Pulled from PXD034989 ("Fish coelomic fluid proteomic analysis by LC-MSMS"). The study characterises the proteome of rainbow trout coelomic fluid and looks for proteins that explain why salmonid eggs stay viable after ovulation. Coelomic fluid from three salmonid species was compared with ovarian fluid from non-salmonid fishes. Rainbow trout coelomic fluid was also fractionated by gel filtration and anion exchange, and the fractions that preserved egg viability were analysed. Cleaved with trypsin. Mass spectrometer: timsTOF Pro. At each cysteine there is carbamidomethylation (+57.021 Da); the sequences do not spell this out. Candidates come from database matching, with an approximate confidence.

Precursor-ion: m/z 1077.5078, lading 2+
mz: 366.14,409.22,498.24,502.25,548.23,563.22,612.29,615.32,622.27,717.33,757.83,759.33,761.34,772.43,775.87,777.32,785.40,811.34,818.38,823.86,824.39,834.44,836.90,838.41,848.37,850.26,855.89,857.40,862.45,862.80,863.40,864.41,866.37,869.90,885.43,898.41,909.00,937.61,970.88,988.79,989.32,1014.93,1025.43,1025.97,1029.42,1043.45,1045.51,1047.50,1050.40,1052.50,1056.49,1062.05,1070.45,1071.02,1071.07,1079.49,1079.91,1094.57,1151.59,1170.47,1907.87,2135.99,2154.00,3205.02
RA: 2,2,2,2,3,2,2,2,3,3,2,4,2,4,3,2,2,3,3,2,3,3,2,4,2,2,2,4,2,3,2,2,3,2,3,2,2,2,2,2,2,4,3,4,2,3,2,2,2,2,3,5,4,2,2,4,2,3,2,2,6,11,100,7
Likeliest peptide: VFNGPPEDGFIYYM(ox)VFSR, uncertain
Peak annotations:
parent 2154.00
y16 1907.87
y6 818.38
b10-NH3 1043.45
b5-NH3 498.24
y3 409.22
y9-H2O^2 612.29